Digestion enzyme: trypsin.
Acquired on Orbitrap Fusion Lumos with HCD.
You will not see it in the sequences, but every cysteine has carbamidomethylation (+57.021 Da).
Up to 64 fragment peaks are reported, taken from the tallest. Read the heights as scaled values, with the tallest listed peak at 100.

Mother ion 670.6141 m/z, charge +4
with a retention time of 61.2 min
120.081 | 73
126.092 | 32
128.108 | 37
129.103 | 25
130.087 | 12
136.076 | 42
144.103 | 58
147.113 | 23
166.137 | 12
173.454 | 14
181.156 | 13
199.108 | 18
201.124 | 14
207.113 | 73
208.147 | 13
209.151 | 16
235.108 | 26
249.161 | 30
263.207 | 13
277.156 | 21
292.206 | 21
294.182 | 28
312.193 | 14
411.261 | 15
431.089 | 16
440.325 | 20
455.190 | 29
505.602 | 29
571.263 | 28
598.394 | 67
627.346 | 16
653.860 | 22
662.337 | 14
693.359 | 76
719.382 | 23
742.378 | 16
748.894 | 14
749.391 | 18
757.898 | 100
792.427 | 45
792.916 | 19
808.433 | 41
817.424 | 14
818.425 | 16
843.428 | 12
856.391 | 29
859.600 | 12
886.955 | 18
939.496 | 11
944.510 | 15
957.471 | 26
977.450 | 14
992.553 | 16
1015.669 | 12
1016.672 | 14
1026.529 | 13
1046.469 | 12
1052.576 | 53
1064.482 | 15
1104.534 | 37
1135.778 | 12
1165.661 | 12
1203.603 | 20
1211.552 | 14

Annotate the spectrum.
147.113 y1, 627.346 y5, 742.378 y6, 843.428 y7, 957.471 y8, 1104.534 y9, 1203.603 y10, 757.898 y13^2, 505.602 y13^3, 662.337 y18^3, 440.325 b4, 598.394 b6, 1052.576 b11, 1165.661 b12, 129.103 y1-18, 130.087 y1-17, 748.894 y13-18^2, 749.391 y13-17^2, 294.182 int(LPT-18), 312.193 int(LPT), 411.261 int(PTIV), 455.190 int(PAGND), 120.081 Imm-F

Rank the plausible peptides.
KVVISAPAGNDLPTIVFNTN(deam)HETLK
Conf.: 98%

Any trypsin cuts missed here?
1 altogether: after K1.

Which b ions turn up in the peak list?
b4, b6, b11 and b12.